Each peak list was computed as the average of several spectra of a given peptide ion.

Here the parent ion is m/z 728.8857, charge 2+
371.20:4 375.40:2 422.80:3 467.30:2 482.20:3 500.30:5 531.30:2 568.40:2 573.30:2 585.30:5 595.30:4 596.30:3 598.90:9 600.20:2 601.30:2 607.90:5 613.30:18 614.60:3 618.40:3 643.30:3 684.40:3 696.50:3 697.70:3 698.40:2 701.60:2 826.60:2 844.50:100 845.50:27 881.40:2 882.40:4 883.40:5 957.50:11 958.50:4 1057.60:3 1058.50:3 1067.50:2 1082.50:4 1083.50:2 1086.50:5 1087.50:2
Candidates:
1. LEQELPESGVSLR	0.99
Molecular formula: C62H105N17O23 | Theoretical neutral mass: 1455.7569 Da | Matched intensity: 80% | Bond coverage: 7 of 12
Assigned peaks:
371.20  b3+
422.80  y8++
482.20  b4-H2O+
500.30  b4+
531.30  y5+
585.30  a5+
595.30  b5-H2O+
598.90  y11-H2O++
607.90  y11++
613.30  b5+
618.40  y6+
844.50  y8+
845.50  y8+ isotope
957.50  y9+
958.50  y9+ isotope
1082.50  b10+
1083.50  b10+ isotope
1086.50  y10+
1087.50  y10+ isotope

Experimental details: Organism(s): Escherichia coli. The fragmentation method was CID. Fragments were measured at unit resolution, so match them within 0.5 m/z.